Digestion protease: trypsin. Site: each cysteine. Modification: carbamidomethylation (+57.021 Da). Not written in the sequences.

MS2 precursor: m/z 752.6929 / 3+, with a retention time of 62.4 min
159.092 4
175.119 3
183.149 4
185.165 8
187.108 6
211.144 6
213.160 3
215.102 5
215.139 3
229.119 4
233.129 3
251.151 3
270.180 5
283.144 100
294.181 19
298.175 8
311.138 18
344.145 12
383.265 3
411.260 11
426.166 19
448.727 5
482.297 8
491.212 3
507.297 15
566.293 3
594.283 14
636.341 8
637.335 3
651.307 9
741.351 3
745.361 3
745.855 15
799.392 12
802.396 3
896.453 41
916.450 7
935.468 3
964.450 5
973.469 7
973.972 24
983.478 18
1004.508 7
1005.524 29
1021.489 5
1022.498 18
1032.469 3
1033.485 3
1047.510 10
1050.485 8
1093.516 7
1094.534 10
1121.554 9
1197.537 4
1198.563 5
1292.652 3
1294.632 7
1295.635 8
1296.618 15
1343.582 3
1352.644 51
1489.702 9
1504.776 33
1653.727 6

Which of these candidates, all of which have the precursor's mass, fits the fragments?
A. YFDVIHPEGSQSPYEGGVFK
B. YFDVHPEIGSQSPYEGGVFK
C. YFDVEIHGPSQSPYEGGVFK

Choice C (YFDVEIHGPSQSPYEGGVFK). The b and y ions that match come to 12 for A, 11 for B and 15 for C.

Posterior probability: 99%
Peak identities:
m/z 187.108: internal-DV-CO
m/z 215.102: internal-DV
m/z 229.119: internal-VE
m/z 251.151: internal-IH
m/z 283.144: a2
m/z 294.181: y2
m/z 311.138: b2
m/z 344.145: internal-DVE
m/z 426.166: b3
m/z 448.727: y8++
m/z 491.212: internal-FDVE
m/z 507.297: y5
m/z 636.341: y6
m/z 745.361: y14++
m/z 799.392: y7
m/z 896.453: y8
m/z 964.450: y18-H2O++
m/z 973.469: y18++
m/z 983.478: y9
m/z 1093.516: y10-H2O
m/z 1094.534: y10-NH3
m/z 1198.563: y11
m/z 1295.635: y12
m/z 1343.582: b12-NH3
m/z 1352.644: y13
m/z 1489.702: y14